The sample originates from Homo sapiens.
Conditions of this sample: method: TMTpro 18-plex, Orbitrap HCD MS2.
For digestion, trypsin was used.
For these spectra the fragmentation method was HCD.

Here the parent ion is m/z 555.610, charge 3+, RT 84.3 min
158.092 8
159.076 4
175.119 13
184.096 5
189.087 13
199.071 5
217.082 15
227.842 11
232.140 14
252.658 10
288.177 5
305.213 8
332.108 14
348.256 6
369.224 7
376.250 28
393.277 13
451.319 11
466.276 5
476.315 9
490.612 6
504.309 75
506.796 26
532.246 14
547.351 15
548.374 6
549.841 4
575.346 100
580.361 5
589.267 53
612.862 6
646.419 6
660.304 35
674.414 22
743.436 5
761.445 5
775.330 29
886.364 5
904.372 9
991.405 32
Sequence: [TMTpro]-AQAVSEDAGGNEGR [0.99]
Calculated mass: 1663.8086 Da | Backbone bonds with an ion: 11 of 13 | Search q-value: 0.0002 | Protein: Eukaryotic translation initiation factor 3 subunit B (EIF3B, P55884) | Protein positions: 121-134 | Residues the ladder does not order: G10-E12
Ion assignments:
158.092 8 y1-NH3
159.076 4 unknown
175.119 13 y1
184.096 5 unknown
189.087 13 int. SE-CO
199.071 5 int. SE-H2O
217.082 15 int. SE
227.842 11 unknown
232.140 14 y2
252.658 10 unknown
288.177 5 unknown
305.213 8 tag ion
332.108 14 int. SED
348.256 6 a1
369.224 7 unknown
376.250 28 b1
393.277 13 unknown
451.319 11 unknown
466.276 5 unknown
476.315 9 a2
490.612 6 unknown
504.309 75 b2
506.796 26 unknown
532.246 14 y5
547.351 15 a3
548.374 6 unknown
549.841 4 unknown
575.346 100 b3
580.361 5 unknown
589.267 53 y6
612.862 6 unknown
646.419 6 a4
660.304 35 y7
674.414 22 b4
743.436 5 b5-H2O
761.445 5 b5
775.330 29 y8
886.364 5 y9-H2O
904.372 9 y9
991.405 32 y10